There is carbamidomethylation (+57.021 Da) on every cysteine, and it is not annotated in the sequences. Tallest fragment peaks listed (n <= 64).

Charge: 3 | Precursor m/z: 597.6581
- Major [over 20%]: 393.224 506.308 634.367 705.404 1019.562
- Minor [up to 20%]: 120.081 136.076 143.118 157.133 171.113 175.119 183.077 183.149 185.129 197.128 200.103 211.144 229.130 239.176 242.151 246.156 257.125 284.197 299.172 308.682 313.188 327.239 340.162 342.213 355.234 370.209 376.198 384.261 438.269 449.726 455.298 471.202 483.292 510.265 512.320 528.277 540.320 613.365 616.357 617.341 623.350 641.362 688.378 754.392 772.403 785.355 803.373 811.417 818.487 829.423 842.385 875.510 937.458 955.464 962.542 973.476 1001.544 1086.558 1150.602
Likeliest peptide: IGIAGAGTMGSGIAQIFAR (confidence 99%)
Chemical formula: C78H131N23O23S
Mass error: +0.9 ppm
Share of listed intensity explained: 87%
Bonds covered: 15 of 18
Order taken from the database: I1-G2, G5-A6, G7-T8
Assigned peaks:
- 175.119: y1+
- 246.156: y2+
- 393.224: y3+
- 506.308: y4+
- 634.367: y5+
- 705.404: y6+
- 818.487: y7+
- 875.510: y8+
- 962.542: y9+
- 1019.562: y10+
- 1150.602: y11+
- 754.392: y16++
- 171.113: b2+
- 284.197: b3+
- 355.234: b4+
- 483.292: b6+
- 641.362: b8+
- 772.403: b9+
- 829.423: b10+
- 973.476: b12+
- 1086.558: b13+
- 229.130: y2-NH3+
- 376.198: y3-NH3+
- 617.341: y5-NH3+
- 688.378: y6-NH3+
- 1001.544: y10-H2O+
- 623.350: b8-H2O+
- 811.417: b10-H2O+
- 955.464: b12-H2O+
- 143.118: a2+
- 327.239: a4+
- 455.298: a6+
- 613.365: a8+
- 157.133: internal-IA-CO
- 185.129: internal-IA
- 200.103: internal-AQ
- 242.151: internal-QI
- 257.125: internal-AGAG
- 299.172: internal-GIAG
- 313.188: internal-IAQ
- 370.209: internal-GIAQ
- 120.081: imm(F)

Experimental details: Digested with trypsin. The measurements used Orbitrap Exploris 480 as the mass spectrometer and HCD for fragmentation.